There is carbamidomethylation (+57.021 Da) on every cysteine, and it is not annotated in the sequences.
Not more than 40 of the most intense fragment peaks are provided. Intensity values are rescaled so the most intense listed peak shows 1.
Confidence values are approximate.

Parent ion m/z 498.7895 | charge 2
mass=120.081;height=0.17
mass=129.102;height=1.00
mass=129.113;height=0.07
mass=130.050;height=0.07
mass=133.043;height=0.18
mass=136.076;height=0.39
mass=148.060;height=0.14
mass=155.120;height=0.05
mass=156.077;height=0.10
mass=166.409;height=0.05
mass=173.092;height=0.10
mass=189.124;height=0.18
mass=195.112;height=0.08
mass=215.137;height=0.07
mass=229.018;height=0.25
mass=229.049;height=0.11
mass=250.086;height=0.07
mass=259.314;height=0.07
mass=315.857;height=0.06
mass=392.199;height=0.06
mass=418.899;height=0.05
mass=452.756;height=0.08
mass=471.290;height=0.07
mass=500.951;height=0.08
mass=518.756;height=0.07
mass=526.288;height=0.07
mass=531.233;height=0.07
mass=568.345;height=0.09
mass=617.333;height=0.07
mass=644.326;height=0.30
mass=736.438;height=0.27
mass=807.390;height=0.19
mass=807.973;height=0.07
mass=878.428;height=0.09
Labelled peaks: 130.050 is y1-H2O; 148.060 is y1; 471.290 is b5; 526.288 is y5; 568.345 is b6; 736.438 is b8
Assignment: KSLAAPPALE
Estimated confidence: highly likely
Precursor error: -0.7 ppm
Backbone bonds with an ion: 4 of 9
Protein match: Pleckstrin homology domain-containing family A member 2 (PLEKHA2, Q9HB19)
Species: Homo sapiens
Residues the ladder does not order: K1-A5, P7-A8

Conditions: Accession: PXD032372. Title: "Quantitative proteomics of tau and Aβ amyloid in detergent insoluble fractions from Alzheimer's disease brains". Sample species: Homo sapiens. Proteolytic enzyme: Lys-N. Fragment spectra were generated by HCD and measured on Orbitrap Eclipse.